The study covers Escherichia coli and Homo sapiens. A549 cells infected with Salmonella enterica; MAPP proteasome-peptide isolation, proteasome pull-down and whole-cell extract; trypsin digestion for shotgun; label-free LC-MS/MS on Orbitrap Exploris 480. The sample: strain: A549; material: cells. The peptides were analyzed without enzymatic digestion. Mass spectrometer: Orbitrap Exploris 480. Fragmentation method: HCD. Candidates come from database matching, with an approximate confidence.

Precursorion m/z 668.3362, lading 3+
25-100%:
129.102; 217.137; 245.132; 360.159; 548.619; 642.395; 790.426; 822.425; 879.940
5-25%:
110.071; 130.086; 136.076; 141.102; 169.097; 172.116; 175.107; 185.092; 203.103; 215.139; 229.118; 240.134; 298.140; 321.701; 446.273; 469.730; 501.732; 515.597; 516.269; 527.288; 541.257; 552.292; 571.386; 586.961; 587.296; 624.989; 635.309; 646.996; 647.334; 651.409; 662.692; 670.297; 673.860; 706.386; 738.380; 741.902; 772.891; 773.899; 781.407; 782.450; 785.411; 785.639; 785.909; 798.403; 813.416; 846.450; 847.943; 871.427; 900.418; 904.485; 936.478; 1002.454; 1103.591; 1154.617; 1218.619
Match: MLDPAEKDEKGM(ox)PVTARV [0.99]
Chemical formula: C84H143N23O29S2
Monoisotopic mass: 2001.9863 Da
Mass error: +0.2 ppm
Intensity explained: 70%
Cleavages seen: 11 of 17
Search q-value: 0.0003
Organism: Homo sapiens
Precursor neutral mass: 2001.987 Da
Order taken from the database: E9-K10, G11-M12, P13-V14, T15-V18
Ions assigned: {"a2": 217.137, "y15(2+)": 822.425, "y6": 642.395, "y15(3+)": 548.619, "y15-CH4SO(2+)": 790.426, "y16(2+)": 879.940, "b3": 360.159, "b2": 245.132, "y16-CH4SO(2+)": 847.943, "y8": 846.450, "y16(3+) isotope": 587.296, "y14(2+)": 773.899, "y8-CH4SO": 782.450, "y13(2+)": 738.380, "y12(2+)": 673.860, "y16(3+)": 586.961, "y4": 446.273, "y17(2+)": 936.478, "int PA": 169.097, "y6(2+)": 321.701, "int PAE": 298.140, "y14-CH4SO(2+)": 741.902, "y11": 1218.619, "y13-CH4SO(2+)": 706.386, "int PA-CO": 141.102, "y10": 1103.591, "y15-H2O(2+)": 813.416, "y17-CH4SO(2+)": 904.485, "y11-CH4SO": 1154.617, "y16-NH3(2+)": 871.427, "b8": 900.418, "int LD": 229.118}